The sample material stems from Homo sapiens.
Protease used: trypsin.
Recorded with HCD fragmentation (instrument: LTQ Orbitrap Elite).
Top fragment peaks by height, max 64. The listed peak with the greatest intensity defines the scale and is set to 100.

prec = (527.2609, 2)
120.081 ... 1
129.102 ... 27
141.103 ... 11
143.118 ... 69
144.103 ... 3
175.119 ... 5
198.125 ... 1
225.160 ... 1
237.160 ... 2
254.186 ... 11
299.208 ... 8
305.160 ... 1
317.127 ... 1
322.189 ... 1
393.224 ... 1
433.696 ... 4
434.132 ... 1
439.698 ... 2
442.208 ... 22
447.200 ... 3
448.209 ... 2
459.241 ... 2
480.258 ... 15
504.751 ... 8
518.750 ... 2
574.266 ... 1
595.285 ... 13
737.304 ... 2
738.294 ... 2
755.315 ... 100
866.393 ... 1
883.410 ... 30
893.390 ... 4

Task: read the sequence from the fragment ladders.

Precursor (2+) at m/z 527.2609: neutral mass 1052.507 Da.

y ions read from the C-terminal end; the starting point is water plus a proton (19.018):
y1 175.119: +156.101 = R
y2 322.189: +147.070 = F
y3 393.224: +71.035 = A
y4 480.258: +87.034 = S
y5 595.285: +115.027 = D
y6 755.315: +160.030 = C(+57.02)
y7 883.410: +128.095 = K
Remainder from the last y ion to MH+: 170.10 = L/I with the terminal +57.02

b series, N-terminal residue first, counted from a proton (1.007):
b? 299.208: +298.201 = an unassigned stretch
b? 459.241: +160.033 = C(+57.02)
b? 574.266: +115.025 = D

Answer: the peptide is (+57.02)-LKC(+57.02)DSAFR, with calculated mass 1052.507 Da. The mass differences alone cannot distinguish L from I.

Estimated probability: 85%
Fragment matches: 175.119 is y1 | 322.189 is y2 | 393.224 is y3 | 480.258 is y4 | 595.285 is y5 | 755.315 is y6 | 883.410 is y7 | 442.208 is y7 2+ | 299.208 is b2 | 459.241 is b3 | 574.266 is b4 | 305.160 is y2-NH3 | 737.304 is y6-H2O | 738.294 is y6-NH3 | 433.696 is y7-NH3 2+ | 143.118 is a1 | 518.750 is p-NH3 2+ | 434.132 is internal C(+57.02)DSA | 120.081 is imm F